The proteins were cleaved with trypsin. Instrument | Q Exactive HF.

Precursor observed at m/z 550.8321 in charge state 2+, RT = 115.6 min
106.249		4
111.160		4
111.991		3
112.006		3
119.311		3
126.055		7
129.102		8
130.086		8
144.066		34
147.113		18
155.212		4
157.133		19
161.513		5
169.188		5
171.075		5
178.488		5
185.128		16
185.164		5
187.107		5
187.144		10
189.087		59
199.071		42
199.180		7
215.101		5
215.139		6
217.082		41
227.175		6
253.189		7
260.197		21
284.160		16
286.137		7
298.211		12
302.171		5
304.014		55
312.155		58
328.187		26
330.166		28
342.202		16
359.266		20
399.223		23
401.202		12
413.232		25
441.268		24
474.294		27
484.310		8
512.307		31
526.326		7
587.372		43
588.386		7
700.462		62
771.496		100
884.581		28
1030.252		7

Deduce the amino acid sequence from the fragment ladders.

Precursor (2+) at m/z 550.8321: neutral mass 1099.650 Da.

From a start of water plus a proton (19.018), the y ions read from the C-terminal end:
y1 147.113: +128.095 = K
y2 260.197: +113.084 = L/I
y3 359.266: +99.069 = V
y4 474.294: +115.028 = D
y5 587.372: +113.078 = L/I
y6 700.462: +113.090 = L/I
y7 771.496: +71.034 = A
y8 884.581: +113.085 = L/I
MH+ - last y ion: 216.08 = a gap that fits D + T, or E + S (order open)

b series, N-terminal residue first, counted from a proton (1.007):
b2 217.082: +216.075 = a gap that fits D + T, or E + S (order open)
b3 330.166: +113.084 = L/I
b4 401.202: +71.036 = A

What the steps support is [216.075 Da]LALLDVLK; they leave the rest open. Each L may be isoleucine.

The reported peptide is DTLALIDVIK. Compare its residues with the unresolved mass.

DT weighs 216.075, for the gap of 216.075.
Calculated mass 1099.649 Da; observed 1099.650 Da.

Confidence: 99%
Peak assignments:
| m/z | ion |
|---|---|
| 129.102 | y1-H2O |
| 130.086 | y1-NH3 |
| 147.113 | y1 |
| 157.133 | int. LA-CO |
| 185.128 | int. LA |
| 187.107 | int. DV-CO |
| 187.144 | int. TL-CO |
| 189.087 | a2 |
| 199.071 | b2-H2O |
| 199.180 | int. LI-CO |
| 215.101 | int. DV |
| 215.139 | int. TL |
| 217.082 | b2 |
| 227.175 | int. LI |
| 260.197 | y2 |
| 298.211 | int. LAL |
| 302.171 | a3 |
| 312.155 | b3-H2O |
| 328.187 | int. IDV |
| 330.166 | b3 |
| 342.202 | int. LID |
| 359.266 | y3 |
| 401.202 | b4 |
| 441.268 | int. LIDV |
| 474.294 | y4 |
| 484.310 | y9-H2O(2+) |
| 587.372 | y5 |
| 700.462 | y6 |
| 771.496 | y7 |
| 884.581 | y8 |